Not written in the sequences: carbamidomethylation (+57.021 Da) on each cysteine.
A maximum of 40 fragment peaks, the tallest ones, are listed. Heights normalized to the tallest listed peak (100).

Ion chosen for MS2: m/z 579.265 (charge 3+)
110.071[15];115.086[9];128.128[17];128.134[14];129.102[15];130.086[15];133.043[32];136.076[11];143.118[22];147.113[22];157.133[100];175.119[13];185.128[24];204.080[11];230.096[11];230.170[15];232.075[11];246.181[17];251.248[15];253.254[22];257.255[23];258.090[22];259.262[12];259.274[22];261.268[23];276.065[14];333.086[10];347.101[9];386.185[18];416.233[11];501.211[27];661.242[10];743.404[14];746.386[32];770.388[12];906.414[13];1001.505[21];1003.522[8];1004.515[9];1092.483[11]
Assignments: a2 (157.133); y6 (746.386); immonium C(cam) (133.043); internal PCKD (501.211); b2 (185.128); y1 (147.113); internal PCK (386.185); y2 (246.181); y1-H2O (129.102); y1-NH3 (130.086); y7 (906.414); y9 (1092.483); internal CDG (333.086); internal ACD (347.101)
ID: AIIACDGECPCKDVK (good)
Modifications: only the fixed ones
Chemical formula: C70H118N20O25S3
Share of listed intensity explained: 47%
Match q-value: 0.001

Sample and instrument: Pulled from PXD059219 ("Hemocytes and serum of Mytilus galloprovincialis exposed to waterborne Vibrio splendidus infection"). The biological material was derived from Mytilus galloprovincialis. Experimental condition: run type: fraction series; material: hemocytes; tmt mix: 5 control and 5 Vibrio splendidus infected pools; fraction: high pH fraction 1. The proteins underwent trypsin digestion. For these measurements the instrument was LTQ Orbitrap Elite.